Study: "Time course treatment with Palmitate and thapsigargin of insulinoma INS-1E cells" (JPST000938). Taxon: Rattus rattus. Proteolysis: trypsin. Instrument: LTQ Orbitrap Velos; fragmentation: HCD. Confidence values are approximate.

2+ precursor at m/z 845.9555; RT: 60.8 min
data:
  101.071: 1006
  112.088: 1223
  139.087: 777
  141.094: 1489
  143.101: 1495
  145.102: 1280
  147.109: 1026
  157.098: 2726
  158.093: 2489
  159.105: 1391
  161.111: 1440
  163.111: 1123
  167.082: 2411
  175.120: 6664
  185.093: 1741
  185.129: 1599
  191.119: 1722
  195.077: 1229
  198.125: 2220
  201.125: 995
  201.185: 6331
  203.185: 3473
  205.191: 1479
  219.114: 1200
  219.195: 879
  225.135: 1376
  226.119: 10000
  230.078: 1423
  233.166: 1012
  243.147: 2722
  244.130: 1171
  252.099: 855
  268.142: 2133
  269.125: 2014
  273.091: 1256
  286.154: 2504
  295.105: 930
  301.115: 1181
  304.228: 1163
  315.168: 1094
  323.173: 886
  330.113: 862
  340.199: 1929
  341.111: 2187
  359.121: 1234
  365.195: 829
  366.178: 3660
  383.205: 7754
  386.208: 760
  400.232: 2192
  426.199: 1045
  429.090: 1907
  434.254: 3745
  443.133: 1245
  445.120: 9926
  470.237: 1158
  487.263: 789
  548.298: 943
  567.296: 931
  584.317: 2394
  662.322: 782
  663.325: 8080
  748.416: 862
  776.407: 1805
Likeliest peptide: (itraq8)-EGGDIAFIPSPQR
How sure: 99%
Other possibilities: none
Elemental formula: C68[13C]7H119N20[15N]O23
Precursor mass error: -1.7 ppm
Backbone bonds with an ion: 8 of 12
Neutral mass: 1689.896 Da
Fragment ions: imm Q at 101.071; imm R-NH3 at 112.088; y1-NH3+ at 158.093; y1+ at 175.120; internal GGD at 230.078; y2-NH3+ at 286.154; y6-H2O++ at 340.199; y3-NH3+ at 383.205; y3+ at 400.232; b1+ at 434.254; y4-NH3+ at 470.237; y4+ at 487.263; b3+ at 548.298; y5-NH3+ at 567.296; y5+ at 584.317; b4+ at 663.325; a5+ at 748.416; b5+ at 776.407